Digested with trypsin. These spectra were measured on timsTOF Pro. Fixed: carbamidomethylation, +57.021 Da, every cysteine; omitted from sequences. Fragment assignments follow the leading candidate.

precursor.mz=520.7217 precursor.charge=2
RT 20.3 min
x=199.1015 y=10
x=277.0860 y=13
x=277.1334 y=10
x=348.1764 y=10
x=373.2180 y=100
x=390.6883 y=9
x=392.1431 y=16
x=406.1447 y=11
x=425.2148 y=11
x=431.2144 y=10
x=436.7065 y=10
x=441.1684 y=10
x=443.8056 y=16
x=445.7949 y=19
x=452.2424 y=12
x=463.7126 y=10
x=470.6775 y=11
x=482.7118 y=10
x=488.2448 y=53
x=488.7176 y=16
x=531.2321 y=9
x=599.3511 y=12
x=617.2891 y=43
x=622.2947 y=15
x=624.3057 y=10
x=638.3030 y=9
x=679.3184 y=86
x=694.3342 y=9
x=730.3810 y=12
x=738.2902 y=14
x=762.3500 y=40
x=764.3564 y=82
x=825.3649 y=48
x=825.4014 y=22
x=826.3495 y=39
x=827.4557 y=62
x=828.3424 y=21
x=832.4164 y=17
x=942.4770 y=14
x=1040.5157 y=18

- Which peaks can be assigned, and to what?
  {"277.0860": "b2", "373.2180": "y3", "392.1431": "int. FED", "406.1447": "b3-H2O", "488.2448": "y4", "617.2891": "y5", "764.3564": "y6"}

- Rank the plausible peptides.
  EM[+15.9949]FEDPTR
Conf.: almost certain, 99%

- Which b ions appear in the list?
  b2.